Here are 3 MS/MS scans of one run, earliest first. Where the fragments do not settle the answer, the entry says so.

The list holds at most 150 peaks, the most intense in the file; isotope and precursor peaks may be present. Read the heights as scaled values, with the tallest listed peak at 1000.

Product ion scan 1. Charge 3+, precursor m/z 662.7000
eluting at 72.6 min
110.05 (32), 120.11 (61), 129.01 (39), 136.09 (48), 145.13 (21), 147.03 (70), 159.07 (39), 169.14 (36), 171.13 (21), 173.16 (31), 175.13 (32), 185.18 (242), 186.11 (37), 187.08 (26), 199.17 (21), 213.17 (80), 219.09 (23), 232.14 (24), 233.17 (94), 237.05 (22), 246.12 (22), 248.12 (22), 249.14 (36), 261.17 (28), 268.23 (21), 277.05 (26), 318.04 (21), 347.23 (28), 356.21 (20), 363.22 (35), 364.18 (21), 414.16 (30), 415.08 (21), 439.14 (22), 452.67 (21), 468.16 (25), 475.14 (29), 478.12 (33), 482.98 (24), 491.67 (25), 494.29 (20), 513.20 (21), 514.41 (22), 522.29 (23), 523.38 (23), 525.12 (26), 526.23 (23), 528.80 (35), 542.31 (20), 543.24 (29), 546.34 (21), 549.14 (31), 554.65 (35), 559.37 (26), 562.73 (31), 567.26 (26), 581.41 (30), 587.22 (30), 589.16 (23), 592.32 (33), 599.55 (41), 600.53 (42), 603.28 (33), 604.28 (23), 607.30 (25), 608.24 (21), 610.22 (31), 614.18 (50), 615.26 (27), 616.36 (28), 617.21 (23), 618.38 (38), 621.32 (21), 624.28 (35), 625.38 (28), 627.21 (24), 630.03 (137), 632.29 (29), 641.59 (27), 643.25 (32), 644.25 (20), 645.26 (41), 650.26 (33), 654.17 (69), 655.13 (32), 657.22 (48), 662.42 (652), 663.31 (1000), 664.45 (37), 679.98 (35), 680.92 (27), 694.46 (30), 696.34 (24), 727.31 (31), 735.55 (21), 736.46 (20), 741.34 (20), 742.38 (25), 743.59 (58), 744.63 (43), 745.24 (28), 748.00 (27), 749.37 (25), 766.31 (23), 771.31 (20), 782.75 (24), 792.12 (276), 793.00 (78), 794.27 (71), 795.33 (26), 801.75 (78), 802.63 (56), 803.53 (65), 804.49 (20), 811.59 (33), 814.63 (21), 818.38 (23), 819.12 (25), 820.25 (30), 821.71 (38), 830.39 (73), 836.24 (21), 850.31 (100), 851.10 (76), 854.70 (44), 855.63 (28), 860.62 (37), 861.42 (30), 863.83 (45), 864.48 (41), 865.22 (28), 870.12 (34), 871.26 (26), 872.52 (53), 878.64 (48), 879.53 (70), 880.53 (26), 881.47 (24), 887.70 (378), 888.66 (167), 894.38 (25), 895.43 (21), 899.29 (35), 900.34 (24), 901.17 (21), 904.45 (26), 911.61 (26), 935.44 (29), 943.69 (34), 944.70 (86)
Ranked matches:
#1 VLN(deam)GNQQVVETSLKQTVK (0.45)
#2 VLNGN(deam)QQVVETSLKQTVK (0.35)
#3 VLNGNQQ(deam)VVETSLKQTVK (0.10)
#4 VLNGNQ(deam)QVVETSLKQTVK (0.10)
The peaks do not settle the modification site.
Protein match: FMR1-interacting protein NUFIP2 (Nufip2, Q5F2E7)
Protein's organism: Mus musculus
Peak labels (best match): 887.70 y16²⁺; 185.18 a2; 630.03 y17³⁺; 213.17 b2; 801.75 y14²⁺; 147.03 y1; 803.53 y7; 603.28 y5; 347.23 y3; 246.12 y2; 804.49 y7 iso1

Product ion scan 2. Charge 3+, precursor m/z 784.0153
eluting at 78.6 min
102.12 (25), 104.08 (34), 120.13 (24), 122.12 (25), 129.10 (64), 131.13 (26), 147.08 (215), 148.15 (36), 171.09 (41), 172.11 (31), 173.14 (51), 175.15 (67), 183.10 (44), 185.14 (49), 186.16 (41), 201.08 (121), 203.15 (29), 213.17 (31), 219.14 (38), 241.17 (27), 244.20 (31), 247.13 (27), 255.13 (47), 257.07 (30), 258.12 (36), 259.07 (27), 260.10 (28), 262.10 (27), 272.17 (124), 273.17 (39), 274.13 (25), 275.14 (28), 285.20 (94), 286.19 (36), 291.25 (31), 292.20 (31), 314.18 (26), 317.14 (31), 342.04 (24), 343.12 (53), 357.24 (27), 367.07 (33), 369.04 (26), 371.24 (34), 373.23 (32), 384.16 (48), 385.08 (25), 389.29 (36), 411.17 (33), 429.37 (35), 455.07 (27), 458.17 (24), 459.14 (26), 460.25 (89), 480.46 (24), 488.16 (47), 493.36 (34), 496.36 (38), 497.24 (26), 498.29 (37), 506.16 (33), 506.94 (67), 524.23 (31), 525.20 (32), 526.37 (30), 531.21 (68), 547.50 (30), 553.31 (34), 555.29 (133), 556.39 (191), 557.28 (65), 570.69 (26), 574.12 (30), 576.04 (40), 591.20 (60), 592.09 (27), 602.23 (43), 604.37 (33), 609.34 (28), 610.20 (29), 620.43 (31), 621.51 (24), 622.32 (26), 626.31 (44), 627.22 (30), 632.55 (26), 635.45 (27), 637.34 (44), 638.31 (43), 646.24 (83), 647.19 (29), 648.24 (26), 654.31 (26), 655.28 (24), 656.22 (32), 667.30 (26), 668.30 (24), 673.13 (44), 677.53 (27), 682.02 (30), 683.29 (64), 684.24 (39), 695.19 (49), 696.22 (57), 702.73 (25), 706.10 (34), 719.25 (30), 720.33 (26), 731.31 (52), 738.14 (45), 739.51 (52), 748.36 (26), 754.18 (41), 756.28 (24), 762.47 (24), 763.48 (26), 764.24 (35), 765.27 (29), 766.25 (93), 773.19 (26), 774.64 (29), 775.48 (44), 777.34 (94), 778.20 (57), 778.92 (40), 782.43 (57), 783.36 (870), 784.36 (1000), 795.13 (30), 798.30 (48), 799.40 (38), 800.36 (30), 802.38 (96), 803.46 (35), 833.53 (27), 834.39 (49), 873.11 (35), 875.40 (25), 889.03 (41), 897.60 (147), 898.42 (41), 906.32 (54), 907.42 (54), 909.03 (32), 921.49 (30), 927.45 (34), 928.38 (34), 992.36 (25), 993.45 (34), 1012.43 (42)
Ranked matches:
#1 KPAYMQDSAMDPSEDQPWPR as its M+1 isotope (0.99)
Formula: C101H149N27O34S2
Bond coverage: 14 of 19
Protein match: Tyrosine-protein phosphatase non-receptor type 13 (Ptpn13, Q64512)
Protein's organism: Mus musculus
Peak labels: 556.39 y9²⁺; 555.29 y4; 272.17 y2; 460.25 b4; 175.15 y1; 683.29 y5; 591.20 b5; 834.39 b7; 798.30 y6; 927.45 y7; 104.08 imm M; 921.49 b8; 719.25 b6; 592.09 b5 iso1; 992.36 b9; 458.17 y3

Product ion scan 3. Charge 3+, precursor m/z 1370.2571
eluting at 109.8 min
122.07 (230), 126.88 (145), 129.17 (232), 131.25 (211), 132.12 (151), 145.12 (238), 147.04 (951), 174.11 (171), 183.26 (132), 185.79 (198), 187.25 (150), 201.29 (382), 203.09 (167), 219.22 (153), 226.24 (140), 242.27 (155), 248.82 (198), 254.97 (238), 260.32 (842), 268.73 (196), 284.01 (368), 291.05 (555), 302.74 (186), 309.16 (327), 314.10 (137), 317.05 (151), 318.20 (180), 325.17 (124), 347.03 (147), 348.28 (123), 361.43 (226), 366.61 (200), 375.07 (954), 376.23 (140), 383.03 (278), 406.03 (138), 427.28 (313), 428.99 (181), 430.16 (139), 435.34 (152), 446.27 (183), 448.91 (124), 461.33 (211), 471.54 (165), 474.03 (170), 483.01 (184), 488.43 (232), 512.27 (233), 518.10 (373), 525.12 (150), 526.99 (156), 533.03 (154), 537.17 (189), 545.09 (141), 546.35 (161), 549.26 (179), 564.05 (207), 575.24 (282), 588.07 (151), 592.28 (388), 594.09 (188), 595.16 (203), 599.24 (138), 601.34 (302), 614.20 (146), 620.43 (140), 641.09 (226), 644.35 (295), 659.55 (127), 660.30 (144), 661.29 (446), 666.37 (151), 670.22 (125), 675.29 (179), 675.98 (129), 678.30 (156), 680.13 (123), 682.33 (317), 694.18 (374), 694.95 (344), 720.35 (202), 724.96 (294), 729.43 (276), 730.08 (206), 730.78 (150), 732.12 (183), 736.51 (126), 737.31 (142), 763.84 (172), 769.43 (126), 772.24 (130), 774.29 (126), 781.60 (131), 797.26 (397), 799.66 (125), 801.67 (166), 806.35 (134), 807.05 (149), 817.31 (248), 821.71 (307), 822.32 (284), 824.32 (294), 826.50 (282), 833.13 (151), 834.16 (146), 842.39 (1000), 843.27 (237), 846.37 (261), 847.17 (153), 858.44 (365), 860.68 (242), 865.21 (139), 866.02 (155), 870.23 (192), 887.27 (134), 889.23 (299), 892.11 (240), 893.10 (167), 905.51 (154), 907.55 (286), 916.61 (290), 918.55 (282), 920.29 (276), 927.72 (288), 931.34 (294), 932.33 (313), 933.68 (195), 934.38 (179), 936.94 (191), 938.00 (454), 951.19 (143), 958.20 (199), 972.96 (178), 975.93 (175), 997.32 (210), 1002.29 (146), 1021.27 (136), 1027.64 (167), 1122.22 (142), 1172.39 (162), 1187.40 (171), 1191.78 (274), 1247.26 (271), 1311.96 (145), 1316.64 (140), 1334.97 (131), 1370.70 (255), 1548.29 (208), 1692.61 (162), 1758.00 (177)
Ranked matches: unknown

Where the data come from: Sample from Mus musculus. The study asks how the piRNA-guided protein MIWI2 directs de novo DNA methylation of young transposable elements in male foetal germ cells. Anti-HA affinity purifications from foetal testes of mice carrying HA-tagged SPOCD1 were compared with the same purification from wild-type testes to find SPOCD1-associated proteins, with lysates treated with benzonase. Recorded for this sample: material: foetal testis; time: embryonic day 16.5; genotype: wild type; treatment: benzonase; extract: anti-HA immunoprecipitation. Enzymatic digestion was performed using trypsin. Mass spectrometer: Orbitrap Fusion Lumos. Fragmentation method: HCD. The fragment scans are low resolution (about ±0.5 m/z).